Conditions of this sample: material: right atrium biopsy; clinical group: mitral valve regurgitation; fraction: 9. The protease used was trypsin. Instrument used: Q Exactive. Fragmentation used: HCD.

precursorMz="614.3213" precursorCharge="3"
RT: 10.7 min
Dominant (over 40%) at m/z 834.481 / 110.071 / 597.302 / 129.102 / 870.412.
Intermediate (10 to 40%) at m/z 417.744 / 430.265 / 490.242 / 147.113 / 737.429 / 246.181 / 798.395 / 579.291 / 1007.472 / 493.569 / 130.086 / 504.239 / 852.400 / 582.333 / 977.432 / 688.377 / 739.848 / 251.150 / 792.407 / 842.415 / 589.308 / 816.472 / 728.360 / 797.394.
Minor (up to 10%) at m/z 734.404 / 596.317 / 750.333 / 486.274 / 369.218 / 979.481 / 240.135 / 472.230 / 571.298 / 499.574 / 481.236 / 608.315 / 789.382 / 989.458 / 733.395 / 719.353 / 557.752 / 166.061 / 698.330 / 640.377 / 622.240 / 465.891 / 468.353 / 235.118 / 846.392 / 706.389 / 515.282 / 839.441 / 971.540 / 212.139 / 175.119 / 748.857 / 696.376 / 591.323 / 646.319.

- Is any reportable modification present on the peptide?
  No, nothing to report.

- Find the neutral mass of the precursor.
  It is 1839.942 Da, since (m/z − 1.00728) × 3 gives that value.

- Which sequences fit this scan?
  #1 GSIKEMSHHPPGHTVVK (firm)

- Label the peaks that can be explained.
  {"y1+": 147.113, "y2+": 246.181, "y6+": 640.377, "y7+": 737.429, "y7++": 369.218, "y8+": 834.481, "y8++": 417.744, "y9+": 971.540, "y9++": 486.274, "y13++": 728.360, "y14++": 792.407, "b5+": 515.282, "b6+": 646.319, "b8+": 870.412, "b9+": 1007.472, "b9++": 504.239, "b13++": 698.330, "b14++": 748.857, "b15++": 798.395, "y1-H2O+": 129.102, "y1-NH3+": 130.086, "y8-H2O+": 816.472, "y11-H2O++": 589.308, "y13-H2O++": 719.353, "b3-H2O+": 240.135, "b8-H2O+": 852.400, "b9-H2O+": 989.458, "b14-H2O++": 739.848, "b15-H2O++": 789.382, "a8+": 842.415, "a9+": 979.481, "precursor-H2O+++": 608.315, "HP internal": 235.118, "PPGHT internal": 490.242, "PGHTVV internal": 591.323, "imm H": 110.071}